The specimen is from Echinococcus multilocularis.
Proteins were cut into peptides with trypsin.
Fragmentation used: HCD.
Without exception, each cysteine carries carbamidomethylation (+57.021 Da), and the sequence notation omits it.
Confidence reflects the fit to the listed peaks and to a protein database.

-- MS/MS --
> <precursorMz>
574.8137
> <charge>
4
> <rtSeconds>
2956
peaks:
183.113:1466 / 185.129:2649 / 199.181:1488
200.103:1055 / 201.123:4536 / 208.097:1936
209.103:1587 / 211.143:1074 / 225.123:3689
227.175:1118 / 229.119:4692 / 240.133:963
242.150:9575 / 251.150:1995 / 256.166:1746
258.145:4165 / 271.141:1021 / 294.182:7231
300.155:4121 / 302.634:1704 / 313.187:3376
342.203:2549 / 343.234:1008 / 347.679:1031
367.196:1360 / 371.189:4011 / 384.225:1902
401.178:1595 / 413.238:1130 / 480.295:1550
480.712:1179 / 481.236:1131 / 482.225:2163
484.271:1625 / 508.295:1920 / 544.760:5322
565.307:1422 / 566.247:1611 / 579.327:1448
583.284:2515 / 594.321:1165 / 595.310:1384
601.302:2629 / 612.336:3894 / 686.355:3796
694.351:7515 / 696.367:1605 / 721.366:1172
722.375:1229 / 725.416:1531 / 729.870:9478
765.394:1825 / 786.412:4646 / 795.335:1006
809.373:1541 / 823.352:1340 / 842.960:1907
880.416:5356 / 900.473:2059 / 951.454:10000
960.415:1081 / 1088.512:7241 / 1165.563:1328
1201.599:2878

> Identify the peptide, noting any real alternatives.
LQAALDLLSGILHAADERDFK
Probability correct: 99%

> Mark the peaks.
[(183.113, "int(LS-H2O)"), (185.129, "int(AL)"), (199.181, "int(LL-CO)"), (200.103, "int(QA)"), (201.123, "int(LS)"), (209.103, "int(HA)"), (225.123, "b2-NH3+"), (227.175, "int(LL)"), (229.119, "int(LD)"), (240.133, "int(LSG-H2O)"), (242.150, "b2+"), (251.150, "int(LH)"), (256.166, "int(AAL)"), (258.145, "int(LSG)"), (271.141, "int(QAA)"), (294.182, "y2+"), (300.155, "int(ALD)"), (313.187, "b3+"), (342.203, "int(LDL)"), (347.679, "y5++"), (367.196, "b4-NH3+"), (384.225, "b4+"), (401.178, "int(DER)"), (413.238, "int(ALDL)"), (544.760, "y9++"), (565.307, "y4+"), (594.321, "b6-H2O+"), (595.310, "b6-NH3+"), (601.302, "y10++"), (612.336, "b6+"), (686.355, "y12++"), (694.351, "y5+"), (725.416, "b7+"), (729.870, "y13++"), (786.412, "y14++"), (809.373, "y6+"), (842.960, "y15++"), (880.416, "y7+"), (900.473, "y16++"), (951.454, "y8+"), (1088.512, "y9+"), (1201.599, "y10+")]

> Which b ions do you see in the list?
b2, b3, b4, b6 and b7.